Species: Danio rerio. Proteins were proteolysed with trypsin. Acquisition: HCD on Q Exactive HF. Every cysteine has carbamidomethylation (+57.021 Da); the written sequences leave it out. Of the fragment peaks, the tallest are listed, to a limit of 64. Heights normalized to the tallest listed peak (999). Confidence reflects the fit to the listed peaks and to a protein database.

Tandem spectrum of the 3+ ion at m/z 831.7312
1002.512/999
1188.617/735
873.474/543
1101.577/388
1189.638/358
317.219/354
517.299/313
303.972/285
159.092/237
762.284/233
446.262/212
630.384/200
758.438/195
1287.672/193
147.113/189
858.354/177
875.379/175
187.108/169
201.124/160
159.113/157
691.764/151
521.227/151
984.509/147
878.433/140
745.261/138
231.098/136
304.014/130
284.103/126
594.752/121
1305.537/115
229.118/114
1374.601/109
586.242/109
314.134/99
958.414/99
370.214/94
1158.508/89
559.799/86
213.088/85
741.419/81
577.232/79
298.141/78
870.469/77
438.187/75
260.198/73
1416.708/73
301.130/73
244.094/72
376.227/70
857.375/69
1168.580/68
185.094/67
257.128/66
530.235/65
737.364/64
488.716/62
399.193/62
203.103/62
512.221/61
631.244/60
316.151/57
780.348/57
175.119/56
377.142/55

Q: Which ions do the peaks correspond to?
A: 147.113 is y1 | 159.092 is imm W | 159.113 is y3++ | 185.094 is internal TT-H2O | 187.108 is internal VS | 201.124 is internal EV-CO | 203.103 is internal TT | 213.088 is internal TE-H2O | 229.118 is internal EV | 231.098 is internal TE | 244.094 is internal DQ | 260.198 is y2 | 284.103 is b2-NH3 | 298.141 is internal EVS-H2O | 301.130 is b2 | 316.151 is internal EVS | 317.219 is y3 | 446.262 is y4 | 517.299 is y5 | 630.384 is y6 | 631.244 is b5 | 741.419 is y7-NH3 | 745.261 is b6-NH3 | 758.438 is y7 | 762.284 is b6 | 857.375 is b7-H2O | 858.354 is b7-NH3 | 873.474 is y8 | 875.379 is b7 | 958.414 is b8-H2O | 984.509 is y9-H2O | 1002.512 is y9 | 1101.577 is y10 | 1188.617 is y11 | 1287.672 is y12 | 1374.601 is b12-H2O | 1416.708 is y13

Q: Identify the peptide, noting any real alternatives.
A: WNTDNMLTTEVSVEDQLAEGLK
P(correct): 0.99

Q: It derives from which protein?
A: Non-selective voltage-gated ion channel VDAC3 (zgc:56235, Q7ZV39), residues 75 to 96.

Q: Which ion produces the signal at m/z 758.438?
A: m/z 758.438: y7, the last 7 residues (QLAEGLK), charge 1+.